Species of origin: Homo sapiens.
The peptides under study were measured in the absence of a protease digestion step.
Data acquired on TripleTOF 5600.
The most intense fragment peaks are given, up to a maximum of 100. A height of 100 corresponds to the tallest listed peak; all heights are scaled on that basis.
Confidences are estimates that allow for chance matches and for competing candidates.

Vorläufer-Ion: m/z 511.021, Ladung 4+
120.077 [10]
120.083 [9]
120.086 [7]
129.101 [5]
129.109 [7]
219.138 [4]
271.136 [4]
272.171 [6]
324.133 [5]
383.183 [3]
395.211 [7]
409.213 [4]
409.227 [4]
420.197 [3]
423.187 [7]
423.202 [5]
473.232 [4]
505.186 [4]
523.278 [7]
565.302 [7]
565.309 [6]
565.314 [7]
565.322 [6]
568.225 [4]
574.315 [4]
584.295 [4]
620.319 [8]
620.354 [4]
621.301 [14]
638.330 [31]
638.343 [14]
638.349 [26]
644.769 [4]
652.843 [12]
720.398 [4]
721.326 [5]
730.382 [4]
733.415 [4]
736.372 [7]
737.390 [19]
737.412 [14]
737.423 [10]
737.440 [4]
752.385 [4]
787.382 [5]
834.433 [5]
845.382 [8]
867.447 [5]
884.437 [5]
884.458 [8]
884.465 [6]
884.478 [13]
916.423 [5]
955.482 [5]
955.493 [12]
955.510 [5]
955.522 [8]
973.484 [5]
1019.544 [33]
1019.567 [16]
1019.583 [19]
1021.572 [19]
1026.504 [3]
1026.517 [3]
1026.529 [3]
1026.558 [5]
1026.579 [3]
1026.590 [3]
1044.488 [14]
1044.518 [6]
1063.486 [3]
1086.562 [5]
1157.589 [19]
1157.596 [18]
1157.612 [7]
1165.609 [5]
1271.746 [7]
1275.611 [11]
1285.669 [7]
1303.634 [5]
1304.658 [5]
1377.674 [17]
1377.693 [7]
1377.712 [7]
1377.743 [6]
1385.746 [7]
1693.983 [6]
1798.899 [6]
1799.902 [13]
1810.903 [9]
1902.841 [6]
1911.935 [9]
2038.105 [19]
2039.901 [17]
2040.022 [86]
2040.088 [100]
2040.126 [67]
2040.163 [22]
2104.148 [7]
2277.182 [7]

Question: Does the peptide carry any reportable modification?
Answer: No, nothing to report.

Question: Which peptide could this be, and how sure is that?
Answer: IKADHVSTYAAFVQTHRP, probability 99%

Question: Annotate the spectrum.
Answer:
m/z 120.083: Imm-F
m/z 272.171: y2
m/z 409.227: y3
m/z 565.309: b5
m/z 620.319: y5-H2O
m/z 621.301: y5-NH3
m/z 638.343: y5
m/z 652.843: b12^2+
m/z 730.382: y13-NH3^2+
m/z 737.412: y6
m/z 834.433: b8-H2O
m/z 867.447: y7-NH3
m/z 884.478: y7
m/z 955.482: y17-H2O^2+
m/z 955.510: y8
m/z 1026.558: y9
m/z 1086.562: b10
m/z 1157.596: b11
m/z 1304.658: b12
m/z 1377.693: y12
m/z 1385.746: b13-H2O
m/z 1799.902: y16

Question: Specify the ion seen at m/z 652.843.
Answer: m/z 652.843 = b12^2+; the first 12 residues (IKADHVSTYAAF), charge 2+.

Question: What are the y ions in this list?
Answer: y2, y3, y5, y6, y7, y8, y9, y12 and y16.